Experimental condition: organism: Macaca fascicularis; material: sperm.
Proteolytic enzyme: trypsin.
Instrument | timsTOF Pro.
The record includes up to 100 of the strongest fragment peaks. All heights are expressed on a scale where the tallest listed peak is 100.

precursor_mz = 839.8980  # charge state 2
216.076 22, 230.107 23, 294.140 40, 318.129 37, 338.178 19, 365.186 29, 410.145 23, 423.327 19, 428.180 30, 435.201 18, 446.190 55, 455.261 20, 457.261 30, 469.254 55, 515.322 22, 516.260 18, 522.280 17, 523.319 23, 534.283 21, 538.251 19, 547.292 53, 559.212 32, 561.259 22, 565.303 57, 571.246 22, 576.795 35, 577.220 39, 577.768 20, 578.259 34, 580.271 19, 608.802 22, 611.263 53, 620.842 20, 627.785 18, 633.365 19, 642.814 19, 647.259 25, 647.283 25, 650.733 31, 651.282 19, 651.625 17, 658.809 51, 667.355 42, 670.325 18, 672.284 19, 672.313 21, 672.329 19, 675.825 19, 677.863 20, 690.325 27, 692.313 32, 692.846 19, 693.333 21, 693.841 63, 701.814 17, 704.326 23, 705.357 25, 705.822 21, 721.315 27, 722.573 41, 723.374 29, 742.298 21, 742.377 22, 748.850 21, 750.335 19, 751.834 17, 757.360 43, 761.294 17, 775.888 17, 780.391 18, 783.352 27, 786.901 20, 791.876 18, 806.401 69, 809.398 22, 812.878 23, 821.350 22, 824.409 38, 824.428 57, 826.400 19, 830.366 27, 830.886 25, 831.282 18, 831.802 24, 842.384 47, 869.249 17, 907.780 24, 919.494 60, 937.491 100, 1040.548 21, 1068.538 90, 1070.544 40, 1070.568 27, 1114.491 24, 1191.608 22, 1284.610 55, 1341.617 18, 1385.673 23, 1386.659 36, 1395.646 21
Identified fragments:
ion	m/z
y2 +QF	294.140
y5 +TDT	611.263
y6 +M	742.298
y10	1114.491
b3 +NLH	365.186
b5 +SI	565.303
b7 +TG	723.374
b8 +T	824.428
b9 +L	937.491
b9²⁺	469.254
b10 +M	1068.538
b12 +TD	1284.610
b12²⁺	642.814
b13 +T	1385.673
b13²⁺	693.333
b14²⁺ +Q	757.360
b4-NH3	435.201
b5-H2O	547.292
b7-H2O	705.357
b8-H2O	806.401
b9-H2O	919.494
b14-NH3²⁺	748.850
a10	1040.548
precursor-H2O²⁺	830.886
internal TDT	318.129
internal LHS	338.178
Best hit: NLHSITGTLMTDTQF, 99%
Formula: C72H115N19O25S
Monoisotopic mass: 1677.8032 Da
Observed mass: 1677.781 Da
Specificity: one end was not made by the enzyme
Order not shown by the fragments: N1-H3, S4-I5, T6-G7, T11-D12